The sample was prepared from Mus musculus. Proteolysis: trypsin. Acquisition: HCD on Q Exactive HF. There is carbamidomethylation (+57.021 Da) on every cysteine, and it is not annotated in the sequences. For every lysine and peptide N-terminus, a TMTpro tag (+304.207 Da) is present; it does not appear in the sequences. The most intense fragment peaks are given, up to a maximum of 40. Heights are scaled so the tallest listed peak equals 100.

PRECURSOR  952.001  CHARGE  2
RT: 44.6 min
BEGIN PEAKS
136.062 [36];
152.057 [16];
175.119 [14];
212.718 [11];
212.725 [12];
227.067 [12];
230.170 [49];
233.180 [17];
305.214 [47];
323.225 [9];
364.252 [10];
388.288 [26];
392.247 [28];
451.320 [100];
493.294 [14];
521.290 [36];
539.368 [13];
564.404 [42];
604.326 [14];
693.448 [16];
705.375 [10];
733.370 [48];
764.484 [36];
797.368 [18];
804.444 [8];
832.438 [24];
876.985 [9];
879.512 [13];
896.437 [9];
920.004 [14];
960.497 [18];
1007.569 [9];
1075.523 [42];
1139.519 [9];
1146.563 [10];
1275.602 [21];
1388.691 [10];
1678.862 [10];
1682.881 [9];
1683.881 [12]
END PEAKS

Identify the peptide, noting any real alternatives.
SEM[Oxidation]EVQDAELK
ID confidence: confident, 99%
Next best: none

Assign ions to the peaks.
y1 +K (451.32), y2 +L (564.40), y3 +E (693.45), y4 +A (764.48), y5 +D (879.51), y6 +Q (1007.57), b1 +S (392.25), b2 +E (521.29), b4 +M[Oxidation]E (797.37), b5 +V (896.44), b7 +QD (1139.52), b3-CH4SO (604.33), b4-CH4SO (733.37), b5-CH4SO (832.44), b6-CH4SO (960.50), b7-CH4SO (1075.52), b8-CH4SO (1146.56), b9-CH4SO (1275.60), b10-CH4SO (1388.69), a1 (364.25), a2 (493.29), prec-CH4SO++ (920.00), cleaved tag (305.21)

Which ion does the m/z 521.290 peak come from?
That peak, m/z 521.290, is b2: the first 2 residues (SE), charge 1+.

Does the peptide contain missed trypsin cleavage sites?
Count: 0.

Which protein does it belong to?
Proliferation-associated protein 2G4 (Pa2g4, P50580), residues 345 to 355.

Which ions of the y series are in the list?
y1, y2, y3, y4, y5 and y6.